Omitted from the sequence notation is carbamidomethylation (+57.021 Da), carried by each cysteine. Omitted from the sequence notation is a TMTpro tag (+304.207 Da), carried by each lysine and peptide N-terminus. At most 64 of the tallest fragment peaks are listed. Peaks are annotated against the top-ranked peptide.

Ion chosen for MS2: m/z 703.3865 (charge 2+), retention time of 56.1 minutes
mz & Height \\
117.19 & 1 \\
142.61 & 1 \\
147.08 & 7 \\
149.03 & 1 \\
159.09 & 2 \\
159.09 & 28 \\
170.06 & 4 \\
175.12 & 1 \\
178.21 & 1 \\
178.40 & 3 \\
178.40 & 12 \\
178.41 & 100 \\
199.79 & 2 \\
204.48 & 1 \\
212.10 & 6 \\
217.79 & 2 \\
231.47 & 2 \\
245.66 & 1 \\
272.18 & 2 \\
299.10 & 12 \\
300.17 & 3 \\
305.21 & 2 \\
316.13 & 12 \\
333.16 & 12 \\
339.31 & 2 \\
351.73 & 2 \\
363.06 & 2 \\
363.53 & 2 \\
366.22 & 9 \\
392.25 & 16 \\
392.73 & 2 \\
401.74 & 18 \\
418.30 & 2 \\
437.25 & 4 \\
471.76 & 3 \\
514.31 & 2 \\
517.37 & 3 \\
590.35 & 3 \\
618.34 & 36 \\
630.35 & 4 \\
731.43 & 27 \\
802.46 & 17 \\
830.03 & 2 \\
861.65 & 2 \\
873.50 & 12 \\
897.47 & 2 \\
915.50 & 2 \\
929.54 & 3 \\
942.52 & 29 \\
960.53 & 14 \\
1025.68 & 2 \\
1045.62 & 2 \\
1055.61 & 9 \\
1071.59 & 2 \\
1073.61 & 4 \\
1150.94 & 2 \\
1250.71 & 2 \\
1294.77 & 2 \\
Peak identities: 147.08: y1, 333.16: y2, 392.25: b1, 618.34: b3, 731.43: b4, 802.46: b5, 873.50: b6, 960.53: b7, 1073.61: b8, 316.13: y2-NH3, 942.52: b7-H2O, 1055.61: b8-H2O, 590.35: a3, 1045.62: a8, 272.18: int(LW-CO), 300.17: int(LW), 159.09: immonium W, 305.21: cleaved tag
Assignment: SPEIAASLWQ (very high)
Mods: only the fixed ones | Elemental formula: C58[13C]7H101N13[15N]2O19 | Monoisotopic mass: 1404.7574 Da | Precursor mass error: +0.8 ppm | Explained intensity: 51% | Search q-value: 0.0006 | Taxon: Homo sapiens | Observed mass: 1404.758 Da | Cleavage: one end was not made by the enzyme

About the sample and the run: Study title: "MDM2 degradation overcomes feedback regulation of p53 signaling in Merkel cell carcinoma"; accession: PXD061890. Species of origin: Homo sapiens. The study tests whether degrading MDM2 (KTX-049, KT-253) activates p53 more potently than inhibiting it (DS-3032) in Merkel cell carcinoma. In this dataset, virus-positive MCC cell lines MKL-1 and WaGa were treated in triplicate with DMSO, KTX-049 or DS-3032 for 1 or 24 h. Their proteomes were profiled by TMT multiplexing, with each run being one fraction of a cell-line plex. The enzyme used for digestion was trypsin. The measurements used Orbitrap Fusion Lumos as the mass spectrometer and HCD for fragmentation.